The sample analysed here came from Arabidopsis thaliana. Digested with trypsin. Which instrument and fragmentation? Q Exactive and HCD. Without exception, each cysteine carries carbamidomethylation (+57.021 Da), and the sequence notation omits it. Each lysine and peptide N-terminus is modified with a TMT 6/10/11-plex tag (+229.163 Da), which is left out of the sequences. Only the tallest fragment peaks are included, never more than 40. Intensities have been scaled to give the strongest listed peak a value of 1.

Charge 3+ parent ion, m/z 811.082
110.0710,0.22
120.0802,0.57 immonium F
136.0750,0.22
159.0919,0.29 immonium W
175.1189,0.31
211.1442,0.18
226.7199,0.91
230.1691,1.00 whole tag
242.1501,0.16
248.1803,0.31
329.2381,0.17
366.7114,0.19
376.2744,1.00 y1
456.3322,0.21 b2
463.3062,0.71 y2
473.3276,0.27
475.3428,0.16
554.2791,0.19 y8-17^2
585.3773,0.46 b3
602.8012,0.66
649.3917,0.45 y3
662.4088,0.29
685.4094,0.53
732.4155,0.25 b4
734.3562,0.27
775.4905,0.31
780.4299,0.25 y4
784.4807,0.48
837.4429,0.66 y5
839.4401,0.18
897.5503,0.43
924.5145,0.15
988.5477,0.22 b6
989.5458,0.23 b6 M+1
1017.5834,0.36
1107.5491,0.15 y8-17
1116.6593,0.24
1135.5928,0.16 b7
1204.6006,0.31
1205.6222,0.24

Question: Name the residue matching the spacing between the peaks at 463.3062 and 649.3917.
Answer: Subtraction gives 186.0855, which matches the residue mass of tryptophan (W) (186.0793).

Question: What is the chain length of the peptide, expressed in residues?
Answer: 17 residues.

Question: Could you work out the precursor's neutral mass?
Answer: 2430.224 Da, where the mass equals 3 times (m/z − 1.00728).

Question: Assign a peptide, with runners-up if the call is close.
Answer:
1. LLEM[Oxidation]QQFGDTSVGMWSK (prob. 0.99)

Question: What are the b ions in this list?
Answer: b2, b3, b4, b6 and b7.